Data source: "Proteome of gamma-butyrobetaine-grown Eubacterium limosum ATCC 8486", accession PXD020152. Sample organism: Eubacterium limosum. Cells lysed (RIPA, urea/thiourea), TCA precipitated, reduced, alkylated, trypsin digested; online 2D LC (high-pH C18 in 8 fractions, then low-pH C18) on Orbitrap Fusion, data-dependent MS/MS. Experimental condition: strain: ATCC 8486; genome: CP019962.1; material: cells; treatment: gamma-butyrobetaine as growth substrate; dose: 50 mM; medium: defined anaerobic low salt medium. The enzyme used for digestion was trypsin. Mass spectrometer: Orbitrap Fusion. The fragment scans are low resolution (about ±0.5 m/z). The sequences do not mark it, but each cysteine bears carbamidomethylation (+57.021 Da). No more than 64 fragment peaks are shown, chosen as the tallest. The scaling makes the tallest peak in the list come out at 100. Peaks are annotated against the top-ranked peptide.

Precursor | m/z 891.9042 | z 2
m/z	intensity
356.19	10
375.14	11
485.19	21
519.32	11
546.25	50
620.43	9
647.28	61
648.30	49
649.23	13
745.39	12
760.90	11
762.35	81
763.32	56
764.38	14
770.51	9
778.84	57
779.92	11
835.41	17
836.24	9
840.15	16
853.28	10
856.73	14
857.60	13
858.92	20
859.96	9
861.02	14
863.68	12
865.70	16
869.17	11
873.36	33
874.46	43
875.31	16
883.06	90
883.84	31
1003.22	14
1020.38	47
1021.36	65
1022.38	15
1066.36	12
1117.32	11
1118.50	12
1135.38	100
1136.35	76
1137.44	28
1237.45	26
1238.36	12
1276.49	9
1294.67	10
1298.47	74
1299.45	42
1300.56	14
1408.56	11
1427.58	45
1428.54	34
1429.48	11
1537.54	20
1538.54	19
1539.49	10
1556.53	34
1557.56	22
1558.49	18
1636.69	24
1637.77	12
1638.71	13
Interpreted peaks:
356.19	b3
375.14	y3
485.19	b4
546.25	y5
647.28	y6
762.35	y7
778.84	y13++
835.41	y14++
883.06	p-H2O++
1020.38	y9
1021.36	b8
1022.38	b8 iso1
1135.38	y10
1237.45	b10
1238.36	b10 iso1
1276.49	b11-H2O
1298.47	y11
1299.45	y11 iso1
1408.56	b12
1427.58	y12
1428.54	y12 iso1
1537.54	b13
1556.53	y13
1557.56	y13 iso1
1636.69	b14
1637.77	b14 iso1
Proposed sequence: ILEEYDEEDTGNEVK (near certain)
Elemental formula: C75H115N17O33
Precursor error: +5.3 ppm
Share of listed intensity explained: 58%
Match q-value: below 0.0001
Protein match: Translation initiation factor IF-2 (infB, A0ABT5UM31)
Location: 293-307
Precursor neutral mass: 1781.794 Da